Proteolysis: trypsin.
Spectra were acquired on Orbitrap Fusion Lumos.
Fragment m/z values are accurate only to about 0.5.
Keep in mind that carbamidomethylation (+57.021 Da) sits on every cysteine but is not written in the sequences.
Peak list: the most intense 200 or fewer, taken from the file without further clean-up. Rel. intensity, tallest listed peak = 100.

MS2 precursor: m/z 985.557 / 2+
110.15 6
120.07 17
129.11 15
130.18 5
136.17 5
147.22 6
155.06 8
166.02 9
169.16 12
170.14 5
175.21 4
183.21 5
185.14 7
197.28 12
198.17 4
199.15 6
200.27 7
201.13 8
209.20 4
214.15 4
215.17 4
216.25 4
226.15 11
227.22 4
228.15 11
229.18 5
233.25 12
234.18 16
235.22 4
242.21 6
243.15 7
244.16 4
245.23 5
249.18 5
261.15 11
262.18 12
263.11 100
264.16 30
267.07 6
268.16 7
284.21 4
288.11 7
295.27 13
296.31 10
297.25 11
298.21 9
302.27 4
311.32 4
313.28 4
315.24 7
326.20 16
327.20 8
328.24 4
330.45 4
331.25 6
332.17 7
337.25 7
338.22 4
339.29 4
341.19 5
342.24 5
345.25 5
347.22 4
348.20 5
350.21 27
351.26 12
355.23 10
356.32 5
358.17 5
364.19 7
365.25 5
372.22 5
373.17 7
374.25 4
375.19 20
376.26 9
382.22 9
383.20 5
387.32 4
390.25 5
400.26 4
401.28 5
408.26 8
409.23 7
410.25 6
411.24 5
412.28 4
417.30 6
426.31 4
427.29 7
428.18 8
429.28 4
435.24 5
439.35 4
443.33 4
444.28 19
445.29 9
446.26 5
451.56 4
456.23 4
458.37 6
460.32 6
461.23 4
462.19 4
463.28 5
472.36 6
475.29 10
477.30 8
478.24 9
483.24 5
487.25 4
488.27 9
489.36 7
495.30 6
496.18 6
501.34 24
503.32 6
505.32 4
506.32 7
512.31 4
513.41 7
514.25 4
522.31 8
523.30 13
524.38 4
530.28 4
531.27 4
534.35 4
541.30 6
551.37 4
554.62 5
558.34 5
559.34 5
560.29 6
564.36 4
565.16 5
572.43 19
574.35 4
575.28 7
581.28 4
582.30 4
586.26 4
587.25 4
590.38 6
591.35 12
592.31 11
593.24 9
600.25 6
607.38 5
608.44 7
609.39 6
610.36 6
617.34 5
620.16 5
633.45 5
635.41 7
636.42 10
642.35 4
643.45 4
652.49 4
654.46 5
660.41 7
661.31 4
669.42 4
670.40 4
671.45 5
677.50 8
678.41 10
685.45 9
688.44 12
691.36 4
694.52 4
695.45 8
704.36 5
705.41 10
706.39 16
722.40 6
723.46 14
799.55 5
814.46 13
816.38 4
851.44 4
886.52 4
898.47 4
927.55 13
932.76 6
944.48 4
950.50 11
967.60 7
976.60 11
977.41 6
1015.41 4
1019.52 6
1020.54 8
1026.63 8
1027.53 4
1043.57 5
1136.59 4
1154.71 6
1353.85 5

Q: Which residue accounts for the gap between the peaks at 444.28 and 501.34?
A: The spacing of 57.06 matches glycine (G), whose residue mass is 57.02.

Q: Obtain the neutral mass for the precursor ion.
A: It is 1969.099 Da, since (m/z − 1.00728) × 2 gives that value.

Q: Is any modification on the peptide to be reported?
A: No.

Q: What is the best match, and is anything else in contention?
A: KNFINAQQVIELAGPLSK (99%)

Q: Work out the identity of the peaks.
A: 147.22 (y1) | 234.18 (y2) | 347.22 (y3) | 444.28 (y4) | 501.34 (y5) | 572.43 (y6) | 685.45 (y7) | 814.46 (y8) | 927.55 (y9) | 1154.71 (y11) | 1353.85 (y13) | 243.15 (b2) | 390.25 (b3) | 503.32 (b4) | 617.34 (b5) | 688.44 (b6) | 816.38 (b7) | 944.48 (b8) | 1043.57 (b9) | 522.31 (b9²⁺) | 129.11 (y1-H2O) | 426.31 (y4-H2O) | 427.29 (y4-NH3) | 226.15 (b2-NH3) | 372.22 (b3-H2O) | 670.40 (b6-H2O) | 671.45 (b6-NH3) | 215.17 (a2) | 475.29 (a4) | 660.41 (a6) | 976.60 (parent-H2O²⁺) | 120.07 (imm. F)